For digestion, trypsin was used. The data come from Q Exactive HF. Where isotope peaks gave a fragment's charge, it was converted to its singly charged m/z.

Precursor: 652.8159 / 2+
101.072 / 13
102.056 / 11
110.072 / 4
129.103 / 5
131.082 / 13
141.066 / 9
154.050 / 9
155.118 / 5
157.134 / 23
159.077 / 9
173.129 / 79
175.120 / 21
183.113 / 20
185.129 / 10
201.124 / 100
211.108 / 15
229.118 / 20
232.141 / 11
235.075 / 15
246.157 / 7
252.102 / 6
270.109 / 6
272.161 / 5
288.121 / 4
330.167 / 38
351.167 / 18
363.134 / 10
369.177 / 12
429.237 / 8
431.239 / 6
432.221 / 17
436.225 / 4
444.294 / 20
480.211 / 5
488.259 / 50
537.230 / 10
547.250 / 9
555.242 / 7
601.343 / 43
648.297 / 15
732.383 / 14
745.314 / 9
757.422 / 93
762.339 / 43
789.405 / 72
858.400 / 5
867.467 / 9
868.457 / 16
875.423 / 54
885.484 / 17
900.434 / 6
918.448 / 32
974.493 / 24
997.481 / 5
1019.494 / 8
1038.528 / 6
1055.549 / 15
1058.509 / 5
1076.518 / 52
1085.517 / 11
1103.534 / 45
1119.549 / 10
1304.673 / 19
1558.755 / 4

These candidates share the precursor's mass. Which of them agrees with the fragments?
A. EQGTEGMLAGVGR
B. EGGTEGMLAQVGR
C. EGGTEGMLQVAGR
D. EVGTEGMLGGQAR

D fits best.

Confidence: 99%
Annotated peaks: 101.07 [Imm-Q], 102.06 [a1], 175.12 [y1], 201.12 [a2], 211.11 [b2-H2O], 229.12 [b2], 246.16 [y2], 270.11 [int. GTE-H2O], 288.12 [int. GTE], 369.18 [b4-H2O], 431.24 [y4], 488.26 [y5], 555.24 [b6-H2O], 601.34 [y6], 732.38 [y7], 789.41 [y8], 900.43 [y9-H2O], 918.45 [y9], 1019.49 [y10], 1058.51 [y11-H2O], 1076.52 [y11]